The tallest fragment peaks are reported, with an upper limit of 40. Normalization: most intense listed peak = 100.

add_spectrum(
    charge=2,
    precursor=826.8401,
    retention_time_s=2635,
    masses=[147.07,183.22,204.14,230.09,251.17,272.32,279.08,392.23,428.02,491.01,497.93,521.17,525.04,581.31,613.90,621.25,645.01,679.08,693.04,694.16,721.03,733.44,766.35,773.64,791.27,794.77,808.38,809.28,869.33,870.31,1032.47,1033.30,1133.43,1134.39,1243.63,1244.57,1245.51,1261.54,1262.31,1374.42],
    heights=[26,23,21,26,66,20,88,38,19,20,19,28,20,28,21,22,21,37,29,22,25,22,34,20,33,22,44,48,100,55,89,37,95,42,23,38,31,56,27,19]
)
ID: DYIQTYSTC[Carbamidomethyl]DSDGK (0.99)
Mods: carbamidomethylation on C9
Calculated mass: 1651.6672 Da
Precursor mass error: -0.9 ppm
Intensity explained: 56%
Protein's organism: Danio rerio
Order not fixed by the main ion series: D1-Y2, S7-C9, D10-D12
Annotated peaks:
y1: 147.07
y2: 204.14
y5: 521.17
y8: 869.33
y9: 1032.47
y10: 1133.43
y11: 1261.54
y12: 1374.42
b2: 279.08
b3: 392.23
b5: 621.25
b6-H2O: 766.35
a2: 251.17
y8 iso1: 870.31
y9 iso1: 1033.30
y10 iso1: 1134.39

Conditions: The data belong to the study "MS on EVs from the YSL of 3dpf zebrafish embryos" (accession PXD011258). organism=Danio rerio. Recorded for this sample: material: extracellular vesicles. Peptides were generated by digestion with trypsin. These are HCD spectra acquired on LTQ Orbitrap. Expect fragment mass errors of up to 0.5 m/z.